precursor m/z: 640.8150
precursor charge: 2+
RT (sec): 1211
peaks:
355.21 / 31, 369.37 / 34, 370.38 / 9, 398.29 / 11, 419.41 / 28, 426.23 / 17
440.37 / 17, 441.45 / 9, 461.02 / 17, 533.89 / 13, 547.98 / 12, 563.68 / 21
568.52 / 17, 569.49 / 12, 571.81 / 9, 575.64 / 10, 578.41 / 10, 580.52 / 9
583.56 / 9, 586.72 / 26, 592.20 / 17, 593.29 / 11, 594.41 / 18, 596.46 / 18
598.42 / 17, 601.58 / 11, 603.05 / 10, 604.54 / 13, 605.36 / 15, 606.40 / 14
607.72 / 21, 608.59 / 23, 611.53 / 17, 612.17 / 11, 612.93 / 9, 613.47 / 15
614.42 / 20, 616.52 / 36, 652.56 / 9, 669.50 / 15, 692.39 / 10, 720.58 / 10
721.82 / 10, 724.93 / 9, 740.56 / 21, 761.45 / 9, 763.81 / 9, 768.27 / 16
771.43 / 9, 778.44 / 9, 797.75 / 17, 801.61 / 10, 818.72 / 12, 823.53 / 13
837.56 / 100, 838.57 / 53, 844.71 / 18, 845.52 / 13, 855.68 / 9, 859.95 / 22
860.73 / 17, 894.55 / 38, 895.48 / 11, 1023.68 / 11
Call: EQDAPATQAPPR (very strong)
Mods: none; Chemical formula: C53H85N17O20; Theoretical neutral mass: 1279.6157 Da; Error: -0.2 ppm; Backbone bonds with an ion: 7 of 11; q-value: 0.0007; Protein: Zinc finger protein 516 (Znf516, Q7TSH3); Protein's organism: Mus musculus; Order taken from the database: E1-Q2, D3-A4, P10-R12
Peak assignments:
y3 +PPR: 369.37
y4 +A: 440.37
y5 +Q: 568.52
y6 +T: 669.50
y7 +A: 740.56
y8 +P: 837.56
y10 +DA: 1023.68
b3-H2O: 355.21
b4-H2O: 426.23
b6-H2O: 594.41
b9-H2O: 894.55
y3 M+1: 370.38
y8 M+1: 838.57

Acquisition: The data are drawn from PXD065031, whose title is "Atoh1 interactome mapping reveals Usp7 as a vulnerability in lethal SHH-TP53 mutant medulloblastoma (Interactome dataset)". The biological material was derived from Mus musculus. Recorded for this sample: material: SHH medulloblastoma tumor; health: SHH medulloblastoma; extract: Flag/HA tandem affinity purification, on-bead trypsin digest. Peptides were generated by digestion with trypsin. How were the spectra acquired? On LTQ Orbitrap Velos, using CID. Fragment m/z values are accurate only to about 0.5.